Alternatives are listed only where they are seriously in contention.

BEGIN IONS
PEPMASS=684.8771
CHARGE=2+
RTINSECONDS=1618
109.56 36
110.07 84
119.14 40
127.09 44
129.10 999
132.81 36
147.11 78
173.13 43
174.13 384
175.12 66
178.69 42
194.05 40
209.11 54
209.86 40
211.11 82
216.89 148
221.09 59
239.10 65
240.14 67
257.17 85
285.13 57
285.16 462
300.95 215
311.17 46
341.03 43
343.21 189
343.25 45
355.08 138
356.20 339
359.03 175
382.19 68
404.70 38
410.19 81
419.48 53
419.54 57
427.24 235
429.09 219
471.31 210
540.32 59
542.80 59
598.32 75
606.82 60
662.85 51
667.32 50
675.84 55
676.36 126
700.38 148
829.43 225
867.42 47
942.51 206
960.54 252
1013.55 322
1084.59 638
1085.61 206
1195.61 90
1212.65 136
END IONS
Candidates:
- (+57.02)-VQAALENDKPAR: fairly confident
PTMs: carbamidomethylation on the N-terminus
Chemical formula: C57H97N19O20
Calculated monoisotopic mass: 1367.7157 Da
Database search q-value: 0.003
Protein match: Ribosome-binding ATPase YchF (engD, A0A1D2KFK5)
Location: 168-179
Species: Brochothrix thermosphacta
Observed mass: 1367.740 Da
Residues the ladder does not order: N7-D8, P10-A11
Annotated peaks: {"129.10": "a1+", "1084.59": "y10+", "285.16": "b2+", "356.20": "b3+", "1013.55": "y9+", "427.24": "b4+", "829.43": "y7+", "471.31": "y4+", "942.51": "y8+", "343.21": "y3+", "700.38": "y6+", "1212.65": "y11+", "676.36": "precursor-NH3++", "1195.61": "y11-NH3+", "257.17": "a2+", "598.32": "y11-NH3++", "175.12": "y1+", "606.82": "y11++", "540.32": "b5+", "542.80": "y10++"}

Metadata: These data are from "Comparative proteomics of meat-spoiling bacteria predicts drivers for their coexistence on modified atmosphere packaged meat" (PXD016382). Recorded for this sample: material: bacterial cells; medium: meat simulation medium; time: exponential growth phase. Proteins were proteolysed with trypsin. Measured on Q Exactive HF-X (HCD).